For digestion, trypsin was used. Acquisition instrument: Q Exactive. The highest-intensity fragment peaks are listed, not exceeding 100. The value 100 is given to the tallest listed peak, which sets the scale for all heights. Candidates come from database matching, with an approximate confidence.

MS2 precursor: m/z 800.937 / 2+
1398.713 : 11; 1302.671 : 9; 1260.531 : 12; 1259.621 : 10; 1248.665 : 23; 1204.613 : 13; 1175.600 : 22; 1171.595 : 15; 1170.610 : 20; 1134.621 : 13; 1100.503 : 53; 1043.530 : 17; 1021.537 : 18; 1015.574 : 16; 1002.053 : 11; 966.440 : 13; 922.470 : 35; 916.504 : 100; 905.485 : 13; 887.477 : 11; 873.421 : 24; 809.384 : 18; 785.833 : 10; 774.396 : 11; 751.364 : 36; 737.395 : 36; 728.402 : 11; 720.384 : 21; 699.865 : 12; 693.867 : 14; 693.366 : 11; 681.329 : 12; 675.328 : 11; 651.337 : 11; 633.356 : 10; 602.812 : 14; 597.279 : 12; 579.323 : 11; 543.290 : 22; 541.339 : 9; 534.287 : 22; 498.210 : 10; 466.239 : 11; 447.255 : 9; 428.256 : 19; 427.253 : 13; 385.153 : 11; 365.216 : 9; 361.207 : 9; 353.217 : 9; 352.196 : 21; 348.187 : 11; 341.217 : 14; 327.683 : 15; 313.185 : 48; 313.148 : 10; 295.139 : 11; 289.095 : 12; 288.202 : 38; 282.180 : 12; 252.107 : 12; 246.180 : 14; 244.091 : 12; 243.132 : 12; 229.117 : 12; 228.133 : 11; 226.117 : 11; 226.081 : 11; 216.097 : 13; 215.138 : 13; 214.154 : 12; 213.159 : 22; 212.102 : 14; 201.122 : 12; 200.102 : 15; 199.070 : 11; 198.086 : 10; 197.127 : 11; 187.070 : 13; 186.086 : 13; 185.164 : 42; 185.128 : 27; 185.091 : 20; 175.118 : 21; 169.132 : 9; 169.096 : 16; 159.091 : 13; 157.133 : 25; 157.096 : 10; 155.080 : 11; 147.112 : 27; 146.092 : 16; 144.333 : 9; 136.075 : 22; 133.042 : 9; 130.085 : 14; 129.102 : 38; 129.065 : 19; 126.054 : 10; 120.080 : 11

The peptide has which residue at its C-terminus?
K = lysine.

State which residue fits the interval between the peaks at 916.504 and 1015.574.
The residue matching the gap of 99.070 is valine (V), residue mass 99.068.

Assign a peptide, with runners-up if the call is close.
1. LAQLC(+57.02)VPVSVSVNSK (99%)

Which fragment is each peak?
y1-H2O at 129.102; y1-NH3 at 130.085; imm C(cam) at 133.042; y1 at 147.112; a2 at 157.133; b2 at 185.128; b3 at 313.185; y3 at 348.187; y4 at 447.255; y5 at 534.287; y6 at 633.356; y13-H2O++ at 699.865; y7 at 720.384; y9 at 916.504; y10 at 1015.574; y11 at 1175.600

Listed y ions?
y1, y3, y4, y5, y6, y7, y9, y10 and y11.

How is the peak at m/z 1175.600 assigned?
m/z 1175.600 = y11; the last 11 residues (CVPVSVSVNSK), charge 1+.

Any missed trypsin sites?
Count: 0.